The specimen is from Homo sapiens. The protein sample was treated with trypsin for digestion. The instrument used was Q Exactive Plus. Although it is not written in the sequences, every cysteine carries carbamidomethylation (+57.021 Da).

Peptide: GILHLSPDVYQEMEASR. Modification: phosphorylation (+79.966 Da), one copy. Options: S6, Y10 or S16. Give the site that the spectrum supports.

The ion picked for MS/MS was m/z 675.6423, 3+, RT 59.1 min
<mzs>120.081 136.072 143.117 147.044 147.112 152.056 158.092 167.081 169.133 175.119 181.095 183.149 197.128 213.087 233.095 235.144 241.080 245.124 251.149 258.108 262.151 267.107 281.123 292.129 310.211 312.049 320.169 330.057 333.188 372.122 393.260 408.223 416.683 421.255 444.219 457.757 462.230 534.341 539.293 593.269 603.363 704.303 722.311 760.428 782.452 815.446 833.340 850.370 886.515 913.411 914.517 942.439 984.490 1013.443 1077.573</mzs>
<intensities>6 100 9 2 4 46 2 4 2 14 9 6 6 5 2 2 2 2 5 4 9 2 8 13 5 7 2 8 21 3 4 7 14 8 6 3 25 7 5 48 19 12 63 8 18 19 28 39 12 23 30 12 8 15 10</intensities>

S6, not Y10, is consistent with b8 at 913.411 and y8 at 1013.443. The ions y5 at 593.269, y6 at 722.311 and y7 at 850.370 fit S6 and not S16. The modification resides on S6; written in full, GILHLS(ph)PDVYQEMEASR.

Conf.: confident, 99%
Fragment matches:
y1: 175.119
y2: 262.151
y3: 333.188
y4: 462.230
y5: 593.269
y6: 722.311
y7: 850.370
y8: 1013.443
b4: 421.255
b5: 534.341
b8: 913.411
y1-NH3: 158.092
y2-NH3: 245.124
y4-H2O: 444.219
y6-H2O: 704.303
y7-NH3: 833.340
y7-H2O++: 416.683
b6-H3PO4: 603.363
b8-H3PO4: 815.446
b8-H3PO4++: 408.223
b9-H3PO4++: 457.757
b10-H3PO4: 1077.573
b10-H3PO4++: 539.293
a2: 143.117
a4: 393.260
PD internal: 213.087
LH internal: 251.149
QE internal: 258.108
YQ internal: 292.129